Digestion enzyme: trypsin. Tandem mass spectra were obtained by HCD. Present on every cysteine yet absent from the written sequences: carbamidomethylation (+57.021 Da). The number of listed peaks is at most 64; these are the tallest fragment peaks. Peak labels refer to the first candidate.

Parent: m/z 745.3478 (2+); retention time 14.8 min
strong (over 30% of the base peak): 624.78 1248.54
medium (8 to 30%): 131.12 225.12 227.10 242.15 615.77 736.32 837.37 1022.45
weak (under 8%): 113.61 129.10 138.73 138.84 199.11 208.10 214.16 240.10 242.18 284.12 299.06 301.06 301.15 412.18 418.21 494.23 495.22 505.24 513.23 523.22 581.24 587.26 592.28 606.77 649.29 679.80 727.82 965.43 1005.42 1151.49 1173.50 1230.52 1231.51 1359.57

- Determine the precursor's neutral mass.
  By the relation M = (m/z − 1.00728) × 2, M is 1488.681 Da.

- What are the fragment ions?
  418.21 -> y4, 505.24 -> y5 +S, 649.29 -> y7 +GS, 736.32 -> y8 +S, 837.37 -> y9 +T, 965.43 -> y10 +Q, 1022.45 -> y11 +G, 1151.49 -> y12 +E, 1248.54 -> y13 +P, 624.78 -> y13^2, 242.15 -> b2 +LQ, 1005.42 -> y11-17, 1230.52 -> y13-18, 615.77 -> y13-18^2, 1359.57 -> y14-17, 679.80 -> y14-18^2, 225.12 -> b2-17, 214.16 -> a2, 199.11 -> internal-PE-28, 227.10 -> internal-PE, 284.12 -> internal-PEG, 412.18 -> internal-QPEG, 513.23 -> internal-PEGQT

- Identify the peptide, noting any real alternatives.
  LQPEGQTSGSSRADG, secure

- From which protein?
  Liprin-alpha-3 (PPFIA3, O75145), residues 1172 to 1186.

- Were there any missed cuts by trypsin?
  n = 1; after R12.